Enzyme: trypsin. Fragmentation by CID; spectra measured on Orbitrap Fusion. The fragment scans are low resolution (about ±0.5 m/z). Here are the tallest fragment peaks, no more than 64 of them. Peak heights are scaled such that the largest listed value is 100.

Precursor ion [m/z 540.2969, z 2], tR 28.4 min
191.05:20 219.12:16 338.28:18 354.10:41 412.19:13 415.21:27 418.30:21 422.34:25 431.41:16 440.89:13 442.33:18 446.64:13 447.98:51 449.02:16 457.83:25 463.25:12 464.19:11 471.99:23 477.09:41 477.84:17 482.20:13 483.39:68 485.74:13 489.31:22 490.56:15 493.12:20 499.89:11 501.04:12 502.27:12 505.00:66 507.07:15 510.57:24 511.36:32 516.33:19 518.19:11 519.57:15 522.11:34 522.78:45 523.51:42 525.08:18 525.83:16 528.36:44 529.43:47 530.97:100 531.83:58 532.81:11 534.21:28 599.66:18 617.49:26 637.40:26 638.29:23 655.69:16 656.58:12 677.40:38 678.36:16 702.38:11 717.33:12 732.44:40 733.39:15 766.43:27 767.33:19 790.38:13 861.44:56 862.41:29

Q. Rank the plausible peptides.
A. {"AFEDKALSAK": 0.99}

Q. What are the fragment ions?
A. 530.97 parent-H2O^2+, 505.00 y9^2+, 861.44 y8, 732.44 y7, 617.49 y6, 489.31 y5, 418.30 y4, 191.05 a2, 219.12 b2, 431.41 y8^2+, 733.39 y7 13C, 463.25 b4

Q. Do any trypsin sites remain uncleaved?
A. After K5; 1 in total.